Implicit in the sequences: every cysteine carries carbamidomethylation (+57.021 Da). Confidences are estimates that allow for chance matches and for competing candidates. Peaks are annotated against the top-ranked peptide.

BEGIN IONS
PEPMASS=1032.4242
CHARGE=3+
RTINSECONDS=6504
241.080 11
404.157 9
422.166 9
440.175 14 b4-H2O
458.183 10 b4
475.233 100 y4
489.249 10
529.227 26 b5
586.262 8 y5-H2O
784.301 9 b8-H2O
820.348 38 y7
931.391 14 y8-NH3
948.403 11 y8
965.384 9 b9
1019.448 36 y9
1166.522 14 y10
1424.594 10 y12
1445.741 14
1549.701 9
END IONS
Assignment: [Acetyl]-EGTQASEGYFSQSQEEEFAQSEEPCAK [40%]
Precursor neutral mass: 3094.251 Da

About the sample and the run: Organism(s): Mus musculus. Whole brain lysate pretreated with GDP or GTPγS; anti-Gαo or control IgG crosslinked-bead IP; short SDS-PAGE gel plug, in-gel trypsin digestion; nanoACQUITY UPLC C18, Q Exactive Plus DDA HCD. Experimental condition: material: whole brain lysate immunoprecipitate; treatment: control IgG IP; extract: gel plug in-gel tryptic digest. Proteolytic enzyme: trypsin. Recorded on Q Exactive Plus.